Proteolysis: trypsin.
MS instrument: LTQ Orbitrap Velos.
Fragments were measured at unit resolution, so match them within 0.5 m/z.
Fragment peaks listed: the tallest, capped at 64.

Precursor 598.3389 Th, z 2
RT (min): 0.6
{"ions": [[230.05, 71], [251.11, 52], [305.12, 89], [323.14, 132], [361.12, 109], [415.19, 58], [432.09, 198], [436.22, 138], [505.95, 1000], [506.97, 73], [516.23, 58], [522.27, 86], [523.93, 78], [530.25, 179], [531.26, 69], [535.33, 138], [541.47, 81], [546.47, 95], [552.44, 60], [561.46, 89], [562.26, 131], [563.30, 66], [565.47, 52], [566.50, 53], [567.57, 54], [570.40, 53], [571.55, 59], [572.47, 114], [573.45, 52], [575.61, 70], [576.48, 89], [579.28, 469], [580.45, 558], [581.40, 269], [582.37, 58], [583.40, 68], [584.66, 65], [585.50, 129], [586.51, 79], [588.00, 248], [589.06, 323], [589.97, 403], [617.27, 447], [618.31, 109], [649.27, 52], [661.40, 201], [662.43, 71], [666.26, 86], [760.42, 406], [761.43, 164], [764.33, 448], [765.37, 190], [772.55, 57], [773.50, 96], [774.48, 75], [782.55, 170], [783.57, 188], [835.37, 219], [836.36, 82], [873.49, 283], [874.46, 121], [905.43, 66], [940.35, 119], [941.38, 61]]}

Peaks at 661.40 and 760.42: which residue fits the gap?
The gap comes to 99.02. The residue that fits is valine (V), residue mass 99.07.

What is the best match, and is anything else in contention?
1) NAHLVATVVSGK (99%)

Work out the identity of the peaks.
305.12 b3-H2O
323.14 b3
436.22 b4
505.95 y10++
535.33 b5
541.47 y11++
589.06 p-H2O++
661.40 y7
662.43 y7 M+1
760.42 y8
761.43 y8 M+1
873.49 y9
874.46 y9 M+1
905.43 b9

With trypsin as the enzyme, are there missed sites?
No site was missed.